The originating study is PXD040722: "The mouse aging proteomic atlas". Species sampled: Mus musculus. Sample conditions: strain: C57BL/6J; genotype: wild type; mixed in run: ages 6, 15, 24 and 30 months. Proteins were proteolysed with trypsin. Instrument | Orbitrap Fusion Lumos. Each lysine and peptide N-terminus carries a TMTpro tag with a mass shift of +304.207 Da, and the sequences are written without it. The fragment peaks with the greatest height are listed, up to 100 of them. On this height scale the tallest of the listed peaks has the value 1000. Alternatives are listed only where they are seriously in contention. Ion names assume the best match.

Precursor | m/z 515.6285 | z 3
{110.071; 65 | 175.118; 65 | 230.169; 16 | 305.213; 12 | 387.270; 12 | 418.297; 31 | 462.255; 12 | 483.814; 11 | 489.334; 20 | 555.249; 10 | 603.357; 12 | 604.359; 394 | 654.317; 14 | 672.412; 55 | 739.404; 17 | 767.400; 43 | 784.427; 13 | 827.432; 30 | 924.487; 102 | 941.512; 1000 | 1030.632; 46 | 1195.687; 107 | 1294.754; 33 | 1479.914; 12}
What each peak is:
| m/z | ion |
|---|---|
| 175.12 | y1 +R |
| 387.27 | y3 +VL |
| 672.41 | y5 +RE |
| 941.51 | y8 +PGD |
| 418.30 | b1 +L |
| 489.33 | b2 +A |
| 604.36 | b3 +D |
| 827.43 | y7-NH3 |
| 924.49 | y8-NH3 |
| 462.26 | y8-H2O²⁺ |
| 555.25 | int PGDRE |
| 654.32 | int PGDREV |
| 305.21 | cleaved tag |
Best match: LADPGDREVLR
Conf.: secure, 99%
Competing matches: none
Theoretical neutral mass: 1543.8643 Da
Precursor mass error: -0.4 ppm
Explained intensity: 82%
Bond coverage: 6 of 10
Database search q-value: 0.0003
Protein match: Phospholipid scramblase 3 (Plscr3, Q9JIZ9)
Location: 142-152
Protein's organism: Mus musculus
Neutral mass: 1543.864 Da